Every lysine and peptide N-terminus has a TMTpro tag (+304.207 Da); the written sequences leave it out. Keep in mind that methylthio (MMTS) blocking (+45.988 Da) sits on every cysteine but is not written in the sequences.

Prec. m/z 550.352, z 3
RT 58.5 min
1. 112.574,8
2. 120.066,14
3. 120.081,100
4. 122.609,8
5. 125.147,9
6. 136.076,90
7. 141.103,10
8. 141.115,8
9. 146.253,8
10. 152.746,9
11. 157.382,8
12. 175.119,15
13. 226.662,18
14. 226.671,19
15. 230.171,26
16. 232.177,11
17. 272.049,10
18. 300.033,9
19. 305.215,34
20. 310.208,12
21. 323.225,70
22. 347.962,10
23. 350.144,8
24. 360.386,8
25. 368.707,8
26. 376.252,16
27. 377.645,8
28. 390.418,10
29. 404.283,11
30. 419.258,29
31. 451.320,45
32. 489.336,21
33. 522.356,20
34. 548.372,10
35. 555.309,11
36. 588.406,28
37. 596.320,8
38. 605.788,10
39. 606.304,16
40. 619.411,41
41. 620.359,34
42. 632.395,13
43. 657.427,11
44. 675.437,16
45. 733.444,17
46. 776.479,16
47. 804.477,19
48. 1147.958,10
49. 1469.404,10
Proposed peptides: {"ALVSELLPAK": 0.99}
Protein's organism: Homo sapiens
Measured neutral mass: 1648.034 Da
Order not shown by the fragments: none
Fragment matches: y1+ 451.320; y2+ 522.356; y3+ 619.411; y3++ 310.208; b1+ 376.252; b2+ 489.336; b3+ 588.406; b4+ 675.437; b5+ 804.477; b4-H2O+ 657.427; a5+ 776.479; cleaved tag 305.215

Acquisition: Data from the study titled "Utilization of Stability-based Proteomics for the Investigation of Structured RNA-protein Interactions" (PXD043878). Biological source: Homo sapiens. Protein cleavage by trypsin. Peptides were fragmented with HCD and the spectra were recorded on Orbitrap Exploris 480.